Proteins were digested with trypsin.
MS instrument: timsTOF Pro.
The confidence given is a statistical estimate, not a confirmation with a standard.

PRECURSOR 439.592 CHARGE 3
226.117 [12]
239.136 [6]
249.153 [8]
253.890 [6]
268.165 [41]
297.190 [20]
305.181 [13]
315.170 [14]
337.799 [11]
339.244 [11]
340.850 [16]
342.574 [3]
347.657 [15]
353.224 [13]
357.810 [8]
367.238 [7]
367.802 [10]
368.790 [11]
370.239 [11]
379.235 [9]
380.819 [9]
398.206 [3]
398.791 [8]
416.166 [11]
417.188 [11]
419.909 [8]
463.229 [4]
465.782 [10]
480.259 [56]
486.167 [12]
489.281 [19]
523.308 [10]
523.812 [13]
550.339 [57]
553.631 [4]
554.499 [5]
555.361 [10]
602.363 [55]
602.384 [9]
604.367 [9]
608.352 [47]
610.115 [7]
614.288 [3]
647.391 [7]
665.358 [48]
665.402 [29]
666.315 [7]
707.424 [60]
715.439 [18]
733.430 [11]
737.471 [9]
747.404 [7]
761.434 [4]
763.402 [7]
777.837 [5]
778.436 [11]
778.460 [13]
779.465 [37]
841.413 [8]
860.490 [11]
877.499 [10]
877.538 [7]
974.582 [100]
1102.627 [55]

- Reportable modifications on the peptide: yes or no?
  Nope.

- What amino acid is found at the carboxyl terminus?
  Arginine [R].

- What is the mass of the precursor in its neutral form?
  The neutral mass is 1315.754 Da, from (m/z − 1.00728) × 3.

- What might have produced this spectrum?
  {"TLGAPVAVKGFTR": "almost certain"}

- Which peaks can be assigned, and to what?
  {"480.259": "y(4)", "608.352": "y(5)", "707.424": "y(6)", "778.460": "y(7)", "877.538": "y(8)", "974.582": "y(9)", "523.308": "y(10)^2+", "1102.627": "y(11)", "463.229": "y(4)-NH3", "761.434": "y(7)-NH3", "268.165": "internal APV", "367.238": "internal PVAV", "523.812": "y(10)^2+ isotope"}

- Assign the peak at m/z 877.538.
  m/z: 877.538 | Ion: y(8) | Description: the last 8 residues (VAVKGFTR), charge 1+